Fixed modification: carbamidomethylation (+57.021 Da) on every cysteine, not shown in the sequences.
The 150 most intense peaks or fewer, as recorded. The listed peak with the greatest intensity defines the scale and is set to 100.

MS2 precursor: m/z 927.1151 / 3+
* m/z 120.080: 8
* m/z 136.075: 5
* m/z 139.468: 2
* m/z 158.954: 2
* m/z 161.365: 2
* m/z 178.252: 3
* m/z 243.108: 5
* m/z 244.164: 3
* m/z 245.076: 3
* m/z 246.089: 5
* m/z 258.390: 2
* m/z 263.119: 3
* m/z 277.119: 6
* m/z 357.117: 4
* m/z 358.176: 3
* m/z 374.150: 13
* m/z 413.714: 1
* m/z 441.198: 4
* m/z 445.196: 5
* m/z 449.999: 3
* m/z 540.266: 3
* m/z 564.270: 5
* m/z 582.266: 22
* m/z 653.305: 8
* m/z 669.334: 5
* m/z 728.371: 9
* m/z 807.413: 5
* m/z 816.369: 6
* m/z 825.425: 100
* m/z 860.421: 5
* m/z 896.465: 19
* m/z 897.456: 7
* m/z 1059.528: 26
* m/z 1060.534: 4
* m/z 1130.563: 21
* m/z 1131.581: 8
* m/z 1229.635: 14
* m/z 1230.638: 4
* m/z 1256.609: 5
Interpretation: MNQLTVDELTEFEVAYAPPYSHPK
Probability correct: 90%
Molecular formula: C126H187N29O40S | Theoretical neutral mass: 2778.3211 Da | Species: Staphylococcus aureus | Measured neutral mass: 2778.323 Da | Peptide ends: one end was not made by the enzyme | Order taken from the database: M1-N2, L4-E13, P19-H22, P23-K24
Peaks accounted for: 120.080 F immonium | 136.075 Y immonium | 243.108 int(NQ) | 244.164 y2 | 245.076 int(DE) | 246.089 b2 | 277.119 int(EF) | 357.117 b3-NH3 | 358.176 int(PPY) | 374.150 b3 | 445.196 int(TVDE) | 582.266 int(PPYSH) | 669.334 b6-H2O | 728.371 y6 | 807.413 y7-H2O | 825.425 y7 | 896.465 y8 | 1059.528 y9 | 1060.534 y9 M+1 | 1130.563 y10 | 1229.635 y11 | 1230.638 y11 M+1

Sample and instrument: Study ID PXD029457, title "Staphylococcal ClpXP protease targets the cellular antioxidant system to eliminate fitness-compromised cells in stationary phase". The material is from Staphylococcus aureus. Peptides were produced with trypsin as the protease. Spectrometer: Orbitrap Fusion Lumos.